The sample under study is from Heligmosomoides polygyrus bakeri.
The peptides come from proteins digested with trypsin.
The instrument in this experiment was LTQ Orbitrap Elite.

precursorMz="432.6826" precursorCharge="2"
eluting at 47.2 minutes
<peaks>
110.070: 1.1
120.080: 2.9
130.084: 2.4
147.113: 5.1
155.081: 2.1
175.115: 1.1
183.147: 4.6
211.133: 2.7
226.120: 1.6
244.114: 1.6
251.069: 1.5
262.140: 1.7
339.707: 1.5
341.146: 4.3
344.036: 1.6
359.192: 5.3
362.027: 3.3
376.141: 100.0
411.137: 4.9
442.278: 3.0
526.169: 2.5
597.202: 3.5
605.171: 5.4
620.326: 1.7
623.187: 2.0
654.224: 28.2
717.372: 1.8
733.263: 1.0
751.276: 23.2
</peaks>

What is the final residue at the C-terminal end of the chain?
K (lysine).

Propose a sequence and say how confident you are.
LPGADC(mmts)DK
ID confidence: very strong

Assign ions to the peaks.
y1 147.113; int(PG) 155.081; a2 183.147; int(PGA) 226.120; y2 262.140; int(PGAD) 341.146; y7++ 376.141; y3 411.137; y4 526.169; y5 597.202; int(PGADC(mmts)D) 605.171; y6 654.224; y7-H2O 733.263; y7 751.276

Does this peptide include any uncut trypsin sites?
None present.